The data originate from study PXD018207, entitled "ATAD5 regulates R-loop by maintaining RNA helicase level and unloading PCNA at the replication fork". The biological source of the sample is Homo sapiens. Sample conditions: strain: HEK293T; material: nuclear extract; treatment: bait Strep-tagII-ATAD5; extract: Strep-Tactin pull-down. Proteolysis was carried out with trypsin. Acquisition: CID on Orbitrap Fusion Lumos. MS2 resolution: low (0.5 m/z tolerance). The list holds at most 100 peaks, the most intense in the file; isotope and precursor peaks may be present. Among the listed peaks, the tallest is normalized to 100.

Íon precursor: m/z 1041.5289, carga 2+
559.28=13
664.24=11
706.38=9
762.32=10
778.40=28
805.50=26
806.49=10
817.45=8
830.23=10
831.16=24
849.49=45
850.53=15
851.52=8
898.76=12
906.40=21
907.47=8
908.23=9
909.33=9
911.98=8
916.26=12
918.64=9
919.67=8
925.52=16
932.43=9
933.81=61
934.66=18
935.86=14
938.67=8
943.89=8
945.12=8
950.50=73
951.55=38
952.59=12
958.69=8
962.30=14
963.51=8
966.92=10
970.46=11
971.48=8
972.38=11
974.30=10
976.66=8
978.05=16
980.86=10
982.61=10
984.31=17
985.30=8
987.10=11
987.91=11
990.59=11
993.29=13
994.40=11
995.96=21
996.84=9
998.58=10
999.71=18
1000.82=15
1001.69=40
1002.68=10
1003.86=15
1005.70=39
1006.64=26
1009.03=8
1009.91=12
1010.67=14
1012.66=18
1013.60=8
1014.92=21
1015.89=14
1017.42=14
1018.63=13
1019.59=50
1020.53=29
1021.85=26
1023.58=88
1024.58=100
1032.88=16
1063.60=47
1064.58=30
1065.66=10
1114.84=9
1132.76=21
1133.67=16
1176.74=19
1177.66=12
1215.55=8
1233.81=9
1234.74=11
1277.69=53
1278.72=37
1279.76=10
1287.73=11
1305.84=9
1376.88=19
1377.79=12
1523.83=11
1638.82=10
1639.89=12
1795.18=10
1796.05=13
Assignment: TDVKDFVTLLTANTC[Carbamidomethyl]DIR
Confidence: 0.99
PTMs: carbamidomethylation on C15; Chemical formula: C89H148N24O31S; Calculated monoisotopic mass: 2081.0463 Da; Matched intensity: 45%; Backbone bonds with an ion: 11 of 17; Observed mass: 2081.043 Da; Order not shown by the fragments: T1-D2, V3-K4, T14-R18
Fragment matches: 950.50 y8, 933.81 y16(2+), 1277.69 y11, 1019.59 b9, 1063.60 y9, 849.49 y7, 1001.69 b9-H2O, 951.55 y8 13C, 1278.72 y11 13C, 1064.58 y9 13C, 1020.53 b9 13C, 778.40 y6, 805.50 b7, 906.40 b8, 1132.76 b10, 1176.74 y10, 1376.88 y12, 1133.67 b10 13C, 1032.88 precursor-H2O(2+), 850.53 y7 13C, 559.28 b5, 1177.66 y10 13C, 1639.89 y14 13C, 1377.79 y12 13C, 1287.73 b12-NH3, 1523.83 y13, 664.24 y5, 1638.82 y14, 1002.68 b9-H2O 13C, 806.49 b7 13C, 1233.81 b11, 706.38 b6, 907.47 b8 13C